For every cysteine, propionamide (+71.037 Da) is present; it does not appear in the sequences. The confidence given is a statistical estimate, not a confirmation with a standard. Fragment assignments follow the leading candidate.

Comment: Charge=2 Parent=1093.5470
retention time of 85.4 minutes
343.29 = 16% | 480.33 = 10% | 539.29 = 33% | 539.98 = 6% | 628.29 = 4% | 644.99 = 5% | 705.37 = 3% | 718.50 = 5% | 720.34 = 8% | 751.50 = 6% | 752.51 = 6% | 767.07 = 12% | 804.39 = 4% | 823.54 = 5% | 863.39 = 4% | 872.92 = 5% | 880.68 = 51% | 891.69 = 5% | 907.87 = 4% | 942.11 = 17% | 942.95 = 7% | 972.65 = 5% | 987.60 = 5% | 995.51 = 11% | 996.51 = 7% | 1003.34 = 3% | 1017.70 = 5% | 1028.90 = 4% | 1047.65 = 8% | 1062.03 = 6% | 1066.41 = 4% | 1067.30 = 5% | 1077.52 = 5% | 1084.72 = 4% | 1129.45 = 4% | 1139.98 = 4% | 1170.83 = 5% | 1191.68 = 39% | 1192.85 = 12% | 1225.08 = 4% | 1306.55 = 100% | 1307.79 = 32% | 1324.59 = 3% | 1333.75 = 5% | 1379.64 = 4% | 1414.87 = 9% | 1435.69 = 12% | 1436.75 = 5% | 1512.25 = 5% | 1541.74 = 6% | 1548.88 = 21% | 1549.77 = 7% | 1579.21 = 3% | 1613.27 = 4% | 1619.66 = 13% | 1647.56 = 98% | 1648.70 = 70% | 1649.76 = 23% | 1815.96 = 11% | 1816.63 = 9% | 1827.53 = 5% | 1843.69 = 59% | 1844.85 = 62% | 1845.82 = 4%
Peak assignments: b12 (1306.55), b15 (1647.56), b15 iso1 (1648.70), b17 iso1 (1844.85), b17 (1843.69), y8 (880.68), b11 (1191.68), y5 (539.29), b14 (1548.88), y18^2 (942.11), y3 (343.29), a15 (1619.66), b11 iso1 (1192.85), b13 (1435.69), a17 (1815.96), y9 (995.51), b14 iso1 (1549.77), y9 iso1 (996.51), y7 (751.50), y14 (1541.74), b13 iso1 (1436.75), prec-18^2 (1084.72), b6-17 (628.29)
What it could be:
- CEAAQAAGRFDDEIVPVPVK (confidence 0.99)
Modified residues: only the fixed ones
Theoretical neutral mass: 2185.0838 Da
Error: -2.0 ppm
Explained intensity: 72%
Bonds covered: 8 of 19
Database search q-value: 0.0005
Protein's organism: Eubacterium maltosivorans
Observed mass: 2185.079 Da
Residues whose order the peaks leave open: C1-E2, A3-A6, A7-D11, P16-V17, P18-K20

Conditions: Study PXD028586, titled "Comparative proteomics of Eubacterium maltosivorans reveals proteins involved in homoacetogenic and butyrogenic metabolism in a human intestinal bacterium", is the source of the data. Taxonomy: Eubacterium maltosivorans. Conditions of this sample: material: cells; time: late exponential phase. The proteins underwent trypsin digestion. Instrument = LTQ Orbitrap; fragmentation = CID. Expect fragment mass errors of up to 0.5 m/z.